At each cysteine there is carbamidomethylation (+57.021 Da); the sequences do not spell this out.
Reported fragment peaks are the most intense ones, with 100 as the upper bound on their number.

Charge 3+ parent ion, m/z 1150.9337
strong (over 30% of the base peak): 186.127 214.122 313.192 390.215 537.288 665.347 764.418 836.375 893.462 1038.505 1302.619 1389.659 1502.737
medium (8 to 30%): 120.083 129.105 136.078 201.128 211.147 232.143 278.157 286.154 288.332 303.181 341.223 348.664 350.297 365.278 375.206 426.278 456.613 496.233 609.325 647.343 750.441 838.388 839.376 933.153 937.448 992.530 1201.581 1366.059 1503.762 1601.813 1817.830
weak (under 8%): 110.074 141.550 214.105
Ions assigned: y2+ +MK = 278.157 | y4+ +SM = 496.233 | y5+ +L = 609.325 | y7+ +ND = 838.388 | y8+ +V = 937.448 | y9+ +T = 1038.505 | y10+ +Y = 1201.581 | y11+ +T = 1302.619 | y12+ +S = 1389.659 | y13+ +L = 1502.737 | y14+ +V = 1601.813 | b2+ +NV = 214.122 | b3+ +V = 313.192 | b4+ +L = 426.278 | y1-H2O+ = 129.105 | a2+ = 186.127 | LS internal = 201.128 | VLQ internal = 341.223 | F immonium = 120.083 | Y immonium = 136.078
Sequence: NVVLQYGFKVEVEKESVLSTYTVNDLSMMK
P(correct): 90%
Chemical formula: C154H248N36O49S2
Monoisotopic mass: 3449.7462 Da
Precursor mass error: +9.6 ppm
Intensity explained: 48%
Bonds covered: 14 of 29
Source protein: Carnosine N-methyltransferase (CARNMT1, Q8N4J0)

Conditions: Material from Homo sapiens was analysed. Digestion protease: trypsin. The method of fragmentation was HCD.